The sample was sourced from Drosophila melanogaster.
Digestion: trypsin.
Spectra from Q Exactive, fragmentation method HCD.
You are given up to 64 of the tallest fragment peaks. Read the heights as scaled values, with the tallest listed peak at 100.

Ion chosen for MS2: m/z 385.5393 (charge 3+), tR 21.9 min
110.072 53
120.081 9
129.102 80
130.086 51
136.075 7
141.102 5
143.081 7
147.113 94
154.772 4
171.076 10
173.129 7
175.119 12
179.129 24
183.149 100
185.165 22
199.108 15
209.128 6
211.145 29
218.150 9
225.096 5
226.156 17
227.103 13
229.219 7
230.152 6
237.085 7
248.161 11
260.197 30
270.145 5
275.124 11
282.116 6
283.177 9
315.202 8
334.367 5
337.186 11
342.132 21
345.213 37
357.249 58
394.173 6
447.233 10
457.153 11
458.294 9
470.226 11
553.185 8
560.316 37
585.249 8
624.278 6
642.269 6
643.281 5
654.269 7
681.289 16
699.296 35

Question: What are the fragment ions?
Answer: 147.113 -> y1, 129.102 -> y1-H2O, 357.249 -> y3, 130.086 -> y1-NH3, 699.296 -> b7, 260.197 -> y2, 179.129 -> y3++, 342.132 -> internal PED, 226.156 -> b2, 681.289 -> b7-H2O, 227.103 -> b4-NH3++, 470.226 -> b4, 337.186 -> b3-H2O, 585.249 -> b5, 209.128 -> b2-NH3, 642.269 -> b6

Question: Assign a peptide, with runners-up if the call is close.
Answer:
1. KPEDDGGVPIK | confident